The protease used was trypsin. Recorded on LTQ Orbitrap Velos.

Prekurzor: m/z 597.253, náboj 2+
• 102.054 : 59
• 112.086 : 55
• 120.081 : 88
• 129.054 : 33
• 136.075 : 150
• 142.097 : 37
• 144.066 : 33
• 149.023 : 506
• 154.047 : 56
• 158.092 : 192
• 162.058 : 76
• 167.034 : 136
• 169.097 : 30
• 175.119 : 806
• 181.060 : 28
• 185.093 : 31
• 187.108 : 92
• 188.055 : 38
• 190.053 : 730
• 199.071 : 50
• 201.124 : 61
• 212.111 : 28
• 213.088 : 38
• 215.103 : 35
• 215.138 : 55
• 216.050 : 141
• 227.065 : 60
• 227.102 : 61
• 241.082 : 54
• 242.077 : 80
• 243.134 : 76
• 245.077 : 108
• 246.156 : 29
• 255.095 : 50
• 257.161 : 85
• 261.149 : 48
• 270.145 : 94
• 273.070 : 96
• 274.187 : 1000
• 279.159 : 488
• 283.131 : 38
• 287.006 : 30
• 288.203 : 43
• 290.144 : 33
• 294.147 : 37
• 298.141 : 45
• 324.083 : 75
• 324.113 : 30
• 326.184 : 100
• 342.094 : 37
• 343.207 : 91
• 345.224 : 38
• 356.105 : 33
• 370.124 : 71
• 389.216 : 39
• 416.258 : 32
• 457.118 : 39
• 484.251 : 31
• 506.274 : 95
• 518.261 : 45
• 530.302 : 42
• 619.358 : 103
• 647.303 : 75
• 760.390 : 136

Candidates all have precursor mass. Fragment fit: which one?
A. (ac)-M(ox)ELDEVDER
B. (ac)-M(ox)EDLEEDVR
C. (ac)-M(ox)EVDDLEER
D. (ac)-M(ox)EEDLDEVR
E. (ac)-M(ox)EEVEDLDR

B; (ac)-M(ox)EDLEEDVR.

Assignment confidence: high, 99%
Ions assigned: {"102.054": "Imm-E", "112.086": "Imm-R-NH3", "158.092": "y1-NH3", "162.058": "a1", "175.119": "y1", "187.108": "DV-CO internal", "190.053": "b1", "215.103": "DV internal", "215.138": "LE-CO internal", "227.065": "ED-H2O internal", "243.134": "LE internal", "245.077": "ED internal", "257.161": "y2-NH3", "274.187": "y2", "370.124": "b3-CH4SO", "389.216": "y3", "518.261": "y4", "647.303": "y5", "760.390": "y6"}